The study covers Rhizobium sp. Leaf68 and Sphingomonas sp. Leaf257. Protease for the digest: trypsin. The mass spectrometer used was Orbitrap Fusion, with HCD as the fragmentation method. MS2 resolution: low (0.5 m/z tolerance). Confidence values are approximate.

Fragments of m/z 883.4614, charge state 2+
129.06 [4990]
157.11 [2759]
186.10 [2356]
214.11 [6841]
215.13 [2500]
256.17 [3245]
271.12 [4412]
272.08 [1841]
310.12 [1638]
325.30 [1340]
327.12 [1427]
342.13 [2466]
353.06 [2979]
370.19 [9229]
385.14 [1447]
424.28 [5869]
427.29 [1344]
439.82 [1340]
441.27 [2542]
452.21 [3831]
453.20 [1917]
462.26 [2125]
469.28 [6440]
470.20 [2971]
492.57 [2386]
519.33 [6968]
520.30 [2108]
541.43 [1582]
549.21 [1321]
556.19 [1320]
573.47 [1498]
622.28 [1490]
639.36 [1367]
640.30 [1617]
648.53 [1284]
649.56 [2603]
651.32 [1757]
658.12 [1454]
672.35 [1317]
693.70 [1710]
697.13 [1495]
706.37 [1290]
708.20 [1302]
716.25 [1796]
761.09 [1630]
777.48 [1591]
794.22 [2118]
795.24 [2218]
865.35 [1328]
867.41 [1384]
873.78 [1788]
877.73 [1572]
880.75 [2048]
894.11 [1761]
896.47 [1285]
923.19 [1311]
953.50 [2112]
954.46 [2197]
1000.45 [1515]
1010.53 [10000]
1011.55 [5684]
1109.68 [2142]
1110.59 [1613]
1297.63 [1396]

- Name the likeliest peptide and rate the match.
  {"VGVNVSTVGGTFEGPFAK": "99%"}

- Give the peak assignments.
  a2 at 129.06, b2 at 157.11, b3 at 256.17, a4 at 342.13, b4 at 370.19, a5 at 441.27, b5-NH3 at 452.21, y4 at 462.26, b5 at 469.28, y5 at 519.33, y5 isotope at 520.30, b6 at 556.19, b7-H2O at 639.36, b7-NH3 at 640.30, y13 2+ at 649.56, y8 at 896.47, y9 at 953.50, b11-NH3 at 954.46, y10 at 1010.53, y10 isotope at 1011.55, y11 at 1109.68, y11 isotope at 1110.59, y13 at 1297.63